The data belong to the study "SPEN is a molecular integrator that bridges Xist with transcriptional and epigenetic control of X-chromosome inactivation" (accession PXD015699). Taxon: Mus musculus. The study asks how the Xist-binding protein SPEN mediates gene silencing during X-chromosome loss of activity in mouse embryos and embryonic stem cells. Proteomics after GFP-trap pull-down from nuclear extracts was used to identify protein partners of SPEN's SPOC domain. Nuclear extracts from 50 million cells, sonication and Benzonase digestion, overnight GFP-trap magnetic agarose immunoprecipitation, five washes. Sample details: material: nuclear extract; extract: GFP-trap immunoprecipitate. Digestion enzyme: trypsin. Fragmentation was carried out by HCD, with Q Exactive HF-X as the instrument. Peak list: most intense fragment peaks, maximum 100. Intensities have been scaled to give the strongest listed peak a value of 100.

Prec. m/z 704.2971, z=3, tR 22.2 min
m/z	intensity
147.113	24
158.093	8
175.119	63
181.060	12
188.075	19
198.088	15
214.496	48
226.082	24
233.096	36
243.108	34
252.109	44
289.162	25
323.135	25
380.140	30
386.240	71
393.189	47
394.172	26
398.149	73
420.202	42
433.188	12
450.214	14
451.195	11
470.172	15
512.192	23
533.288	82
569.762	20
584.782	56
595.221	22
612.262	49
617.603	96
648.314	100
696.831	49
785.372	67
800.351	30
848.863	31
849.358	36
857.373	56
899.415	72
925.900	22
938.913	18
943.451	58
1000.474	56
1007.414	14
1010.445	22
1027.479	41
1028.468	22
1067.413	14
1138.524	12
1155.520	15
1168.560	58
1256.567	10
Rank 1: MEHNNNDTQQNHDLMNR, probability 0.99
Mods: none
Calculated mass: 2109.8705 Da
Matched intensity: 60%
Protein match: Ashwin (Q922M7)
Position in protein: 164-180
Species: Mus musculus
Neutral mass: 2109.869 Da
Peaks accounted for: y1 +R 175.12, y2 +N 289.16, y3 +M 420.20, y4 +L 533.29, y5 +D 648.31, y6 +H 785.37, y6^2 393.19, y7 +N 899.42, y7^2 450.21, y8 +Q 1027.48, y13^2 800.35, y14^2 +N 857.37, y15^2 +H 925.90, y15^3 617.60, b3 +MEH 398.15, b4 +N 512.19, y1-NH3 158.09, y8-NH3 1010.45, y9-NH3^2 569.76, y14-NH3^2 848.86, b3-H2O 380.14, b8-NH3^2 470.17, a2 233.10, internal QN 243.11, internal HN 252.11, y14-NH3^2 isotope 849.36